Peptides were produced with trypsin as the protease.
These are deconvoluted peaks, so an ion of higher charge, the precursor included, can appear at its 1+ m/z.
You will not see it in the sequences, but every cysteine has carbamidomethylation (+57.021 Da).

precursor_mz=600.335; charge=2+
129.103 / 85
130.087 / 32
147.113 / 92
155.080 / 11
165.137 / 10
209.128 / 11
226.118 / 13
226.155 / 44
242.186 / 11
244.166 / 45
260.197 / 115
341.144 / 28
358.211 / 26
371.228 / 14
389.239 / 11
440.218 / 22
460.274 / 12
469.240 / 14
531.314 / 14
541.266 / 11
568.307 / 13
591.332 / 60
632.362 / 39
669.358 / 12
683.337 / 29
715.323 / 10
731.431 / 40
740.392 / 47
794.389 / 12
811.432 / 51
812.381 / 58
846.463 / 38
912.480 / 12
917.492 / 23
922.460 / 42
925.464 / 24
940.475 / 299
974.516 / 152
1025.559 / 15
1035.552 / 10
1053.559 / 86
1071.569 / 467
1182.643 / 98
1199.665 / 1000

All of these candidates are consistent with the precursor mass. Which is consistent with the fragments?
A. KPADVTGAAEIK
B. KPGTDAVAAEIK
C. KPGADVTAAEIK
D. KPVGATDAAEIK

C, sequence KPGADVTAAEIK. Matched b and y ions per candidate: 13 for A, 14 for B, 19 for C and 13 for D.

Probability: 0.99
Explained peaks:
  1199.67 parent
  1071.57 y11
  940.48 b10
  974.52 y10
  260.20 y2
  147.11 y1
  1053.56 b11
  129.10 y1-H2O
  591.33 parent-H2O++
  811.43 b9
  740.39 b8
  226.16 b2
  922.46 b10-H2O
  731.43 y7
  632.36 y6
  846.46 y8
  130.09 y1-NH3
  341.14 int(PGAD)
  917.49 y9
  440.22 int(PGADV)
  1025.56 a11
  469.24 b5
  531.31 y5
  371.23 y3-H2O
  568.31 b6
  226.12 int(PGA)
  669.36 b7
  460.27 y4
  912.48 a10
  242.19 y2-H2O
  209.13 b2-NH3
  389.24 y3
  155.08 int(PG)
  541.27 int(PGADVT)
  1035.55 b11-H2O